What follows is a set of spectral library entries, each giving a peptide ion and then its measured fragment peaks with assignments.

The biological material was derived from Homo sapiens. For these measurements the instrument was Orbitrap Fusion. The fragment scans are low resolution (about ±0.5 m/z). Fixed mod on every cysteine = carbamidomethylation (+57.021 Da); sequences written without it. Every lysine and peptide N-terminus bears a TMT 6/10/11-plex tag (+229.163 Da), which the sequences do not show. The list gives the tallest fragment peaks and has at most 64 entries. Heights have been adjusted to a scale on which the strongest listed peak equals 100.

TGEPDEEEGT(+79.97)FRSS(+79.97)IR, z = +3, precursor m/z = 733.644
288.2   2.6 y2
291.7   1.3
365.3   4.9
374.2   2.9 y6-H3PO4^2
423.2   3.0 y6^2
426.2   2.7
444.2   3.3 y4-H3PO4
484.2   1.0
493.2   1.9
517.3   4.7 b3
542.2   1.4
597.8   1.0
613.2   1.4
628.7   1.8
637.7   1.9
653.7   1.2
656.3   3.2
658.4   3.8
662.3   71.7 y10-H2O^2
668.3   100.0
669.3   2.0
674.4   3.2
677.7   4.4 b10^2
680.3   1.9
684.8   7.3
686.6   2.3
689.0   8.0
691.0   5.7
694.9   8.0
706.8   1.5
709.1   3.7
712.7   2.8
714.1   3.6
716.9   1.8
721.6   2.0
724.7   1.5
729.3   3.4 b5
780.5   2.0
783.6   1.9
792.9   1.7
823.8   1.1
829.3   8.9 b12^2
841.7   1.3
858.4   6.6 b6
872.9   1.5
898.5   3.2
907.4   6.2 b14-H3PO4^2
914.9   2.3
954.9   1.5
963.9   6.1 b15-H3PO4^2
987.3   2.4 b7
1116.4   2.5 b8
1256.5   4.6 b10-H3PO4
Match confidence: high
Runners-up: TGEPDEEEGT(+79.97)FRS(+79.97)SIR (very low)

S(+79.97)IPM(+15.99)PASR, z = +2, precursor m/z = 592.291
230.2   2.8
299.0   3.0
376.2   1.1
397.1   4.1 b1
412.2   12.9 b2-H3PO4
413.0   1.0
430.2   6.3 y4
494.1   2.4
502.2   1.8
505.2   1.5
510.5   2.0
511.2   99.9
519.1   1.3
520.3   4.6
529.4   1.0
534.2   9.4
551.3   2.7
552.3   14.6
559.5   1.1
560.2   100.0 y5-NH3
564.3   1.1
574.2   5.3
575.1   1.2
577.4   1.4
583.2   15.8 p-H2O^2
610.3   3.7
656.2   2.7
674.2   12.2 y6
675.2   1.0 y6 isotope
723.3   1.2
754.2   3.5 b4
787.3   4.0 y7
856.4   3.4
913.4   2.6
Match confidence: very high

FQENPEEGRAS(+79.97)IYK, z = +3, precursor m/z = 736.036
230.0   12.7
376.4   7.2 y1
377.4   7.0
474.8   6.3 y6-H3PO4^2
503.2   75.3 y7-H3PO4^2
505.2   15.3 b2
539.3   49.5 y2
552.3   26.7 y7^2 or b7^2
558.7   19.8
567.8   71.6
606.3   11.3 a3
632.3   6.4 y9-H3PO4^2
634.3   43.6 b3
652.4   35.9 y3
658.7   37.0 b9^2
672.0   8.7
680.7   29.0
681.8   8.0
686.7   7.9
688.2   11.7
691.6   6.8
693.2   6.8
694.1   22.3 b10^2
697.3   99.7
707.5   6.3
709.3   66.6
711.7   9.3
714.6   7.3
717.9   15.4
719.3   7.0
721.5   22.8 y4-H3PO4 or y10-NH3^2
724.2   20.1
727.1   13.3
728.7   68.3 b11-H3PO4^2
729.3   22.3
730.2   32.9
748.3   41.5 b4
759.7   6.5
785.4   38.5 b12-H3PO4^2
792.3   22.9
793.5   8.9
801.5   8.8
802.3   14.5 y4-NH3 or y12-H3PO4^2
803.0   6.2
823.4   6.3
840.2   6.8
857.6   12.6
865.2   9.1
866.6   31.0 y13-H3PO4^2
876.0   6.6
902.0   10.0
936.7   9.0
939.8   30.4
968.3   21.0
974.5   31.0 b6
975.7   66.5
976.5   72.6
977.5   100.0
978.3   11.2
1025.4   7.2
1026.7   10.8
1103.4   40.9 b7 or y7
1104.5   13.3
1799.7   6.8
Match confidence: very high